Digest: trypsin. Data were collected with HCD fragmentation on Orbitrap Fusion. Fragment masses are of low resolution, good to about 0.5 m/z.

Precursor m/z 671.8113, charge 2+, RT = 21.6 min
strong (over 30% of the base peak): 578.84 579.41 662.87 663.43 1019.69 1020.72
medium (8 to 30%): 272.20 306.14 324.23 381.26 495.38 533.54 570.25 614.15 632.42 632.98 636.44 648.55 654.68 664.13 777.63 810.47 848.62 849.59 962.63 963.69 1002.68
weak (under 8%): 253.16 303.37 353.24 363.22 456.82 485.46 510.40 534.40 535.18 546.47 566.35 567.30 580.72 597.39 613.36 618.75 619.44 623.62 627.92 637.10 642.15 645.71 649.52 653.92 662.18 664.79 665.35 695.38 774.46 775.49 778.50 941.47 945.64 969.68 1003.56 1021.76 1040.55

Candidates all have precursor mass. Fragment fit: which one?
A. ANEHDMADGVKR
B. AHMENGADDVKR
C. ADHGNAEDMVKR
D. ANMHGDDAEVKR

Choose C, ADHGNAEDMVKR.

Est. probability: 99%
Peak assignments:
303.37: y_2
306.14: b_3-H2O
324.23: b_3
353.24: a_4
363.22: b_4-H2O
381.26: b_4
495.38: b_5
510.40: y_9++
533.54: y_4
534.40: y_4 isotope
566.35: b_6
578.84: y_10++
636.44: y_11++
648.55: y_5
649.52: y_5 isotope
662.87: p-H2O++
695.38: b_7
777.63: y_6
778.50: y_6 isotope
810.47: b_8
848.62: y_7
849.59: y_7 isotope
941.47: b_9
945.64: y_8-NH3
962.63: y_8
963.69: y_8 isotope
1002.68: y_9-NH3
1003.56: y_9-NH3 isotope
1019.69: y_9
1020.72: y_9 isotope
1040.55: b_10